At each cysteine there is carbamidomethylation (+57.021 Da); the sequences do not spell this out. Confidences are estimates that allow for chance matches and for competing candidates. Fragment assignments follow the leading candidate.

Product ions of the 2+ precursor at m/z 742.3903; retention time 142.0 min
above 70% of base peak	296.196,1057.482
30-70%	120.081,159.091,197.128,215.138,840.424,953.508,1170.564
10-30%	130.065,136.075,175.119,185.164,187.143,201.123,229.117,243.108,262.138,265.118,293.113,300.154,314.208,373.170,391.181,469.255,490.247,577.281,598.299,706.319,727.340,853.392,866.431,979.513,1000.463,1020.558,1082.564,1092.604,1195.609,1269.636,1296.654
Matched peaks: y2 +DK = 262.138, y3 +E = 391.181, y4 +V = 490.247, y5 +S = 577.281, y6 +E = 706.319, y7 +F = 853.392, y8 +F = 1000.463, y9 +G = 1057.482, y10 +I = 1170.564, y11 +V = 1269.636, b2 +LT = 215.138, b3 +V = 314.208, y3-H2O = 373.170, b2-H2O = 197.128, b3-H2O = 296.196, a2 = 187.143, int TV = 201.123, int VE = 229.117, imm(F) = 120.081
Suggested sequence: LTVIGFFESVEDK
Reliability: 0.99
Modifications: none
Molecular formula: C69H106N14O22
Monoisotopic mass: 1482.7606 Da
Error: +3.7 ppm
Explained intensity: 57%
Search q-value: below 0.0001
Order not fixed by the main ion series: L1-T2, D12-K13
Probable co-eluting peptide: WTNQLLEEFFR/2 at m/z 741.87, with y1 = 175.119, y3 = 469.255, y4 = 598.299, y5 = 727.340, y6 = 840.424, y7 = 953.508, y9 = 1195.609, y10 = 1296.654

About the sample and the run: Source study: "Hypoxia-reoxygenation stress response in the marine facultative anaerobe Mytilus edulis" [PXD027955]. The origin of the sample is Mytilus edulis. Recorded for this sample: material: digestive gland mitochondria; extract: phosphoprotein enrichment; treatment: normoxic control. The protein sample was treated with trypsin for digestion. The peptides were measured on Q Exactive.